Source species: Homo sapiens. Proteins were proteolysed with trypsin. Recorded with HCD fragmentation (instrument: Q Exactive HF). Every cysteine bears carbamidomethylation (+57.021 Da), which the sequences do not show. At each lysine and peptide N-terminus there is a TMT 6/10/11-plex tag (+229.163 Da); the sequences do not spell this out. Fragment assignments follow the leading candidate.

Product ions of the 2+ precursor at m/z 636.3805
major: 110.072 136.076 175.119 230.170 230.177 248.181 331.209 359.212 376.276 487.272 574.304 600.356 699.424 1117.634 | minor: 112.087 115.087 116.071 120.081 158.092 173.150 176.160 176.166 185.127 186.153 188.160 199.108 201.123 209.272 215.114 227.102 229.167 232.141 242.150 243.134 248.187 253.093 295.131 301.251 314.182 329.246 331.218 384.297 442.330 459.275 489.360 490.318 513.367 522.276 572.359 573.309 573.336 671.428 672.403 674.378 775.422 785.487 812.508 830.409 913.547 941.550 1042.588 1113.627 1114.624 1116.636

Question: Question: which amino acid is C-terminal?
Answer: R = arginine.

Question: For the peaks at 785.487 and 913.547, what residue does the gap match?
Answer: The residue matching the gap of 128.060 is glutamine (Q), residue mass 128.059.

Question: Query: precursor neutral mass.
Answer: The expression (m/z − 1.00728) × 2 evaluates to 1270.746 Da.

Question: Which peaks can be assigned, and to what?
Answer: 175.12 -> y1 +R | 232.14 -> y2 +G | 331.21 -> y3 +V | 573.34 -> y5 +IE | 672.40 -> y6 +V | 785.49 -> y7 +L | 913.55 -> y8 +Q | 359.21 -> b1 +E | 487.27 -> b2 +Q | 600.36 -> b3 +L | 699.42 -> b4 +V | 812.51 -> b5 +I | 941.55 -> b6 +E | 158.09 -> y1-NH3 | 215.11 -> y2-NH3 | 314.18 -> y3-NH3 | 331.22 -> a1 | 459.28 -> a2 | 572.36 -> a3 | 671.43 -> a4 | 112.09 -> immonium R-NH3 | 230.17 -> tag ion

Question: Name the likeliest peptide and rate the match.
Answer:
1. EQLVIEVGR 0.99

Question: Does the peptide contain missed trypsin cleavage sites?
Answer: Missed cleavages: none.

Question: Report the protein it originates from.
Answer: Activating signal cointegrator 1 complex subunit 3 (ASCC3, Q8N3C0), residues 951 to 959.

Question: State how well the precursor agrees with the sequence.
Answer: Calculation gives m/z 636.3797, hence an error of +1.3 ppm.

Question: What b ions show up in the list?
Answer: b1, b2, b3, b4, b5 and b6.